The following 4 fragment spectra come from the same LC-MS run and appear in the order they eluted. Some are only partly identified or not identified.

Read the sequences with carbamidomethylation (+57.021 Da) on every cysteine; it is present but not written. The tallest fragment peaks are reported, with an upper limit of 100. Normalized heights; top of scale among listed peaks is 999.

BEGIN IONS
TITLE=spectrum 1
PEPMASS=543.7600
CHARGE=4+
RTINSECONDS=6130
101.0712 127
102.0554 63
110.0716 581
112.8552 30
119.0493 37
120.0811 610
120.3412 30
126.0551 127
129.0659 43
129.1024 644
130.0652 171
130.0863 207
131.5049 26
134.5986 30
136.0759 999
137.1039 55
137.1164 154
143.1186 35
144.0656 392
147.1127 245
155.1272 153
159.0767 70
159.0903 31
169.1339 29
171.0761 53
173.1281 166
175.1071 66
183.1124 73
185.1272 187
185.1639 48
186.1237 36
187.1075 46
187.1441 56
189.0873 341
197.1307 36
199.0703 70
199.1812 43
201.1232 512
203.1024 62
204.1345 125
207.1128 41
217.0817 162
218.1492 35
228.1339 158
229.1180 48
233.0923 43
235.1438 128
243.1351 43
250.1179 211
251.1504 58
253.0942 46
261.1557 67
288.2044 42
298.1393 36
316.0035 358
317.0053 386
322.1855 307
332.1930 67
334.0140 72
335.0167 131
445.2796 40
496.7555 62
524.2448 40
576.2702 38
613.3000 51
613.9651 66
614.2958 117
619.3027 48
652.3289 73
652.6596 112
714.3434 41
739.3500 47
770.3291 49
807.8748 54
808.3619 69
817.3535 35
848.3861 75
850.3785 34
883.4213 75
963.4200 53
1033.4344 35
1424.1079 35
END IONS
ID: DTVQ(+0.98)IHDITGKDCQDIANK [moderate, 75%]; alternatively DTVQIHDITGKDCQDIANK selected as M+1 [very low, 25%]
Source protein: Fibrinogen gamma chain (FGG, P02679)
Position in protein: 167-185
Measured neutral mass: 2171.011 Da
Fragment matches (top candidate):
y(1) 147.1127
y(2) 261.1557
y(3) 332.1930
y(4) 445.2796
y(7) 848.3861
y(8) 963.4200
y(13)++ 739.3500
y(14)++ 807.8748
y(17)+++ 652.6596
b(2) 217.0817
y(1)-H2O 129.1024
y(1)-NH3 130.0863
b(2)-H2O 199.0703
b(3)-H2O 298.1393
a(2) 189.0873
immonium Q 101.0712
immonium H 110.0716

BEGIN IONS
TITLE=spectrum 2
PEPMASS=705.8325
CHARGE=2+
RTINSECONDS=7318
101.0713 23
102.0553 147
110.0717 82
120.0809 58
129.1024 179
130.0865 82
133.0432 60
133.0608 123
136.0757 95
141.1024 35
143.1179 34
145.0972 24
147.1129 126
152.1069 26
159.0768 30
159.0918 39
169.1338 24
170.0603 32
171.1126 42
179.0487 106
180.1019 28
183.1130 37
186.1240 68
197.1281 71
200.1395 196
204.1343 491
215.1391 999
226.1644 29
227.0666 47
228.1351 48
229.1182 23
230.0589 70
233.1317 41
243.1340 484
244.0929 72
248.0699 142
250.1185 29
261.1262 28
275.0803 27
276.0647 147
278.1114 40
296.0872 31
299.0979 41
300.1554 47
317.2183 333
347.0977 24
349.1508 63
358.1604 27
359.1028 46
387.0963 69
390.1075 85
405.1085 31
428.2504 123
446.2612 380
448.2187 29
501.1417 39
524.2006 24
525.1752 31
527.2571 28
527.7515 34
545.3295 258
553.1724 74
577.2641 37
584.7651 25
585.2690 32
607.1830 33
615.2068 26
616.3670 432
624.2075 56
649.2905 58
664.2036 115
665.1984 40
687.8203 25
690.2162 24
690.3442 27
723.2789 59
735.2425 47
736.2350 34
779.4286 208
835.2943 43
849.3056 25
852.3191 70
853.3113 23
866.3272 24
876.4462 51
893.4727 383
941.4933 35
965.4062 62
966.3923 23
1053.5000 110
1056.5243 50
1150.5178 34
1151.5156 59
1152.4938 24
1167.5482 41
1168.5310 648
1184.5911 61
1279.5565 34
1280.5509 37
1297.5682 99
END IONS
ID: IEN(+0.98)CNYAVELGK [low, 50%]; alternatively LEN(+0.98)CNYAVELGK [low, 50%]
Measured neutral mass: 1409.650 Da
Fragment matches (top candidate):
y(1) 147.1129
y(2) 204.1343
y(3) 317.2183
y(4) 446.2612
y(5) 545.3295
y(6) 616.3670
y(7) 779.4286
y(8) 893.4727
y(9) 1053.5000
y(9)++ 527.2571
y(10) 1168.5310
y(10)++ 584.7651
y(11) 1297.5682
y(11)++ 649.2905
b(2) 243.1340
b(3) 358.1604
b(7) 866.3272
b(8) 965.4062
y(1)-H2O 129.1024
y(1)-NH3 130.0865
y(2)-H2O 186.1240
y(4)-H2O 428.2504
y(8)-NH3 876.4462
y(10)-H2O 1150.5178
y(11)-H2O 1279.5565
y(11)-NH3 1280.5509
b(5)-NH3 615.2068
b(7)-NH3 849.3056
a(2) 215.1391
internal AV-CO 143.1179
internal AV 171.1126
internal VE 229.1182
internal N(+0.98)C-CO 248.0699
internal NY-CO 250.1185
internal CN 275.0803
internal N(+0.98)C 276.0647
internal NY 278.1114
internal AVE 300.1554
internal NYA 349.1508
internal EN(+0.98)C-H2O 387.0963
internal N(+0.98)CN 390.1075
internal EN(+0.98)C 405.1085
internal NYAV 448.2187
internal N(+0.98)CNY 553.1724
immonium E 102.0553
immonium C(cam) 133.0432
immonium Y 136.0757
y(10)++ isotope 585.2690

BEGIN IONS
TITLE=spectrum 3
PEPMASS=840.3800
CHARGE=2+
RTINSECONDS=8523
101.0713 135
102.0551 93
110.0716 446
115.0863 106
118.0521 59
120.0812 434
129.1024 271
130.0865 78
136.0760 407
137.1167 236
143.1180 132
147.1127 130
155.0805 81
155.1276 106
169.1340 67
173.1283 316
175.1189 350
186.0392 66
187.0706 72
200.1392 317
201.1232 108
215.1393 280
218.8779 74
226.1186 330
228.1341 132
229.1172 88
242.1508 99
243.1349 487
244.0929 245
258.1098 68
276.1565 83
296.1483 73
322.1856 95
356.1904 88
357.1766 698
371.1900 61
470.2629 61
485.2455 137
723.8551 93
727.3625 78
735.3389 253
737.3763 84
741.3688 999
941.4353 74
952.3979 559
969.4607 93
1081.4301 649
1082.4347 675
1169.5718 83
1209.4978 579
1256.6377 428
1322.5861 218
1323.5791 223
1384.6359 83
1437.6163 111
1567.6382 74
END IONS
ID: IENLQEGCSYYFR selected as M+1 [high, 90%]
Monoisotopic mass: 1677.7457 Da
Source protein: Titin (TTN, Q8WZ42)
Position in protein: 26186-26198
Measured neutral mass: 1678.745 Da (M+1 peak)
Fragment matches:
y(1) 175.1189
y(2) 322.1856
y(3) 485.2455
y(5) 735.3389
y(7) 952.3979
y(8) 1081.4301
y(9) 1209.4978
y(10) 1322.5861
b(2) 243.1349
b(3) 357.1766
b(4) 470.2629
b(6) 727.3625
a(2) 215.1393
internal EG 187.0706
internal NL-CO 200.1392
internal NL 228.1341
internal LQ 242.1508
internal EN 244.0929
internal QE 258.1098
internal NLQ 356.1904
internal LQE 371.1900
immonium Q 101.0713
immonium E 102.0551
immonium F 120.0812
immonium Y 136.0760
y(8) isotope 1082.4347
y(10) isotope 1323.5791

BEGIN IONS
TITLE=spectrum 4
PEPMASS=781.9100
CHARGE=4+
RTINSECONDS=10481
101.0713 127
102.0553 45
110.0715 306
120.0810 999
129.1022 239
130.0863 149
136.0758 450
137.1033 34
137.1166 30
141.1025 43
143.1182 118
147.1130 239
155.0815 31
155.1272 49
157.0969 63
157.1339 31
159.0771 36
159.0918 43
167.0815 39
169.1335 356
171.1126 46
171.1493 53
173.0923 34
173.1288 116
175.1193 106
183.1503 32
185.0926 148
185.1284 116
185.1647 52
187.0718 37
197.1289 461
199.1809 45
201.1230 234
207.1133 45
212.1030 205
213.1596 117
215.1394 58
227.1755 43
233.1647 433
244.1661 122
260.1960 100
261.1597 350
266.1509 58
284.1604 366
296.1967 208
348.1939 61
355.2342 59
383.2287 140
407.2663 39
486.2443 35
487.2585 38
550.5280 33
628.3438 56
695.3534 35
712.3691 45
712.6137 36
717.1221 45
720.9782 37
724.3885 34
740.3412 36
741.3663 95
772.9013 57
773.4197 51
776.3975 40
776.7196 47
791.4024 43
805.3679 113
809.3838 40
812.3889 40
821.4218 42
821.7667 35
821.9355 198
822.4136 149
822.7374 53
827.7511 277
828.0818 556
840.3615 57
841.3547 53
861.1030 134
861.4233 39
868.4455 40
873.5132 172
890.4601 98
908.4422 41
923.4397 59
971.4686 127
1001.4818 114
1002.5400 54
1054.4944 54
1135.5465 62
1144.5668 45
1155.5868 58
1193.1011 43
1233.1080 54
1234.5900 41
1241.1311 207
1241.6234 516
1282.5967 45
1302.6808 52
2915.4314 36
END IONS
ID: FLSPVVPNYDNVHPN(+0.98)YHKEPFLQQLK [high, 85%]
Monoisotopic mass: 3123.5818 Da
Error: +9.3 ppm
Source protein: Eukaryotic translation initiation factor 3 subunit L (EIF3L, Q9Y262)
Position in protein: 420-445
Measured neutral mass: 3123.611 Da
Fragment matches:
y(1) 147.1130
y(2) 260.1960
y(7) 873.5132
y(12)++ 773.4197
y(13)++ 821.9355
y(14)++ 890.4601
y(19)++ 1193.1011
y(20)++ 1241.6234
y(20)+++ 828.0818
y(21)+++ 861.1030
b(2) 261.1597
b(3) 348.1939
y(1)-H2O 129.1022
y(1)-NH3 130.0863
y(20)-NH3++ 1233.1080
a(2) 233.1647
internal SP-CO 157.0969
internal SP-H2O 167.0815
internal PV-CO 169.1335
internal LS-CO 173.1288
internal SP 185.0926
internal PV 197.1289
internal LS 201.1230
internal PN 212.1030
internal SPV-H2O 266.1509
internal SPV 284.1604
internal PVV 296.1967
internal SPVV 383.2287
internal EPFL 487.2585
immonium Q 101.0713
immonium E 102.0553
immonium H 110.0715
immonium F 120.0810
immonium Y 136.0758

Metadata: Material from Homo sapiens was analysed. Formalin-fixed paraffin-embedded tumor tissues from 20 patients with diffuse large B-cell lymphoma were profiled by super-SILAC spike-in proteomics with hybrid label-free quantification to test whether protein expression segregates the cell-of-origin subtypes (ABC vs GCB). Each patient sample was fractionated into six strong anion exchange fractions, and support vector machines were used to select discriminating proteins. Sample details: material: formalin-fixed paraffin-embedded tumor tissue; clinical group: diffuse large B-cell lymphoma; mixed: patient tumor and super-SILAC cell line standard; extract: tryptic peptides, strong anion exchange fractionation. Proteolysis was carried out with trypsin. Fragmented by HCD.